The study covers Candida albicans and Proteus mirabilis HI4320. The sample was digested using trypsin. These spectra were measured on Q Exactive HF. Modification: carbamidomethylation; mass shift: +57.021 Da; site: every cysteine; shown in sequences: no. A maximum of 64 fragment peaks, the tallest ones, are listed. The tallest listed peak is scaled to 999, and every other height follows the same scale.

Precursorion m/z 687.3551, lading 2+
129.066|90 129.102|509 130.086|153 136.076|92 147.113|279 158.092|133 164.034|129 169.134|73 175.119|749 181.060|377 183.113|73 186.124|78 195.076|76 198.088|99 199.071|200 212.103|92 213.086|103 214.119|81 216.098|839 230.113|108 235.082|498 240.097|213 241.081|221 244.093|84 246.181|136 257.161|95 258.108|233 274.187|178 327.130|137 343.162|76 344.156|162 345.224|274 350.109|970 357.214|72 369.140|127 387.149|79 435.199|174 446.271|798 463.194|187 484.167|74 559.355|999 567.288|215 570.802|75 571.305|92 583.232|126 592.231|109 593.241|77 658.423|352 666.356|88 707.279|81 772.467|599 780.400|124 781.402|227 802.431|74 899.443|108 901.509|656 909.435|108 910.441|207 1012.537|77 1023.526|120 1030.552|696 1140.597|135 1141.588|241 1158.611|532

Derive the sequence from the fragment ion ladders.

Taking the precursor at m/z 687.3551 with its charge of 2+, we get a neutral mass of 1372.696 Da.

y ladder, read from the C-terminal end, beginning with water plus a proton (19.018):
y1 175.119: +156.101 = R
y2 274.187: +99.068 = V
y3 345.224: +71.037 = A
y4 446.271: +101.047 = T
y5 559.355: +113.084 = L/I
y6 658.423: +99.068 = V
y7 772.467: +114.044 = N
y8 901.509: +129.042 = E
y9 1030.552: +129.043 = E
y10 1158.611: +128.059 = Q
Subtracting the last y ion from MH+: 215.09 = a gap consistent with N + T, or Q + S

b ions: N-terminus first, starting mass one proton (1.007):
b2 216.098: +215.091 = a gap consistent with N + T, or Q + S
b3 344.156: +128.058 = Q

So far the sequence reads <gap 215.091>QEENVLTAVR, with masses in place of the unread parts. I and L are not distinguished.

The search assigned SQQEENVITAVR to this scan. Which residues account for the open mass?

SQ weighs 215.091, for the gap of 215.091.
The peptide's calculated mass is 1372.695 Da.

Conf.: confident
Assignments: 175.119: y1+, 274.187: y2+, 345.224: y3+, 446.271: y4+, 559.355: y5+, 658.423: y6+, 772.467: y7+, 901.509: y8+, 1030.552: y9+, 1158.611: y10+, 216.098: b2+, 344.156: b3+, 158.092: y1-NH3+, 257.161: y2-NH3+, 1012.537: y9-H2O+, 1140.597: y10-H2O+, 1141.588: y10-NH3+, 570.802: y10-H2O++, 198.088: b2-H2O+, 199.071: b2-NH3+, 327.130: b3-NH3+, 186.124: internal NV-CO, 214.119: internal NV, 230.113: internal QE-CO, 240.097: internal QE-H2O, 244.093: internal EN, 258.108: internal QE, 343.162: internal ENV, 369.140: internal QEE-H2O, 387.149: internal QEE, 571.305: y10-H2O++ iso1